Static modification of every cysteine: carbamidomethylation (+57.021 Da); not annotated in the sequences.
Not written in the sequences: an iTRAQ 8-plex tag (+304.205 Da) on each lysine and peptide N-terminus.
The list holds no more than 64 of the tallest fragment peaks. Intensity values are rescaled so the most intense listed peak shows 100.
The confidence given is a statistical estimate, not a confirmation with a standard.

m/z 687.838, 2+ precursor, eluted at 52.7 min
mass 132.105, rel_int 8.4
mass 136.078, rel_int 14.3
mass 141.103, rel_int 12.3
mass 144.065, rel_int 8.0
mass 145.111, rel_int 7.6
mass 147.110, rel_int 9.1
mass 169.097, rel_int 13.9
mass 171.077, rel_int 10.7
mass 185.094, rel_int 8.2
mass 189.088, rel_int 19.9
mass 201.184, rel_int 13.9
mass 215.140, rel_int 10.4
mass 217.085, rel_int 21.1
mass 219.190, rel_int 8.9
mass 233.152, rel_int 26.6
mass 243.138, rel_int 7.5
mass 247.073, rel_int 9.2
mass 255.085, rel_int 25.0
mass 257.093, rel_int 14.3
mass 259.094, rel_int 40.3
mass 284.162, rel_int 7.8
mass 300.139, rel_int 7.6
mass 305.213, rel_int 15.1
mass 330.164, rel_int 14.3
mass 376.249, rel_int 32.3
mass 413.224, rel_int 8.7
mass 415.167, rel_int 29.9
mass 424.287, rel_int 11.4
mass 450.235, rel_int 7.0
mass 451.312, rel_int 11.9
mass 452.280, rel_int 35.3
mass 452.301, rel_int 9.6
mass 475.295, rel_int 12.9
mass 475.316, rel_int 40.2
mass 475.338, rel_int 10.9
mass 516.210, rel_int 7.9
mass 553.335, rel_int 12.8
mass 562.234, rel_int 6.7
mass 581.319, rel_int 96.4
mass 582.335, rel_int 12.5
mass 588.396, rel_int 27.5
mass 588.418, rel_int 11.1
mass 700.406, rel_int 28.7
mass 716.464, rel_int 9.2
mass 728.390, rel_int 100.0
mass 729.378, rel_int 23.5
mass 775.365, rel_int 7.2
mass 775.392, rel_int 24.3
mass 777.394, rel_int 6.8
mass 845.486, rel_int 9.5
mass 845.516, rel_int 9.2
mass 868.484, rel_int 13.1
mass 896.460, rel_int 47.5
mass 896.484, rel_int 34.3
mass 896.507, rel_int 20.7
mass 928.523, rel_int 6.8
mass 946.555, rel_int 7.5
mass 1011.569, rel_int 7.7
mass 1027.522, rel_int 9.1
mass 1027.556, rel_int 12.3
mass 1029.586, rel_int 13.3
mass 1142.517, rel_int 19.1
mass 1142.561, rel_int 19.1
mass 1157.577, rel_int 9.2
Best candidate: FEFPAMDTL (high)
Modifications: only the fixed ones | Molecular formula: C57[13C]7H95N12[15N]O18S | Intensity explained: 41% | Bonds covered: 6 of 8 | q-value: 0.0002 | Neutral mass: 1373.661 Da | Order taken from the database: P4-A5, T8-L9
What each peak is: 215.140 (y2-H2O), 233.152 (y2), 300.139 (int(PAM)), 305.213 (intact tag), 330.164 (y3-H2O), 415.167 (int(PAMD)), 424.287 (a1), 452.280 (b1), 516.210 (int(PAMDT)), 553.335 (a2), 581.319 (b2), 700.406 (a3), 728.390 (b3), 868.484 (a5), 896.484 (b5), 1027.522 (b6), 1142.561 (b7)

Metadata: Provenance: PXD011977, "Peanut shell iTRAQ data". The specimen is from Arachis hypogaea. Conditions of this sample: run type: fraction series; material: shell; extract: high-pH reversed-phase peptide fraction; itraq channels: mixed treatment conditions. Digestion: trypsin. Acquisition instrument: TripleTOF 5600.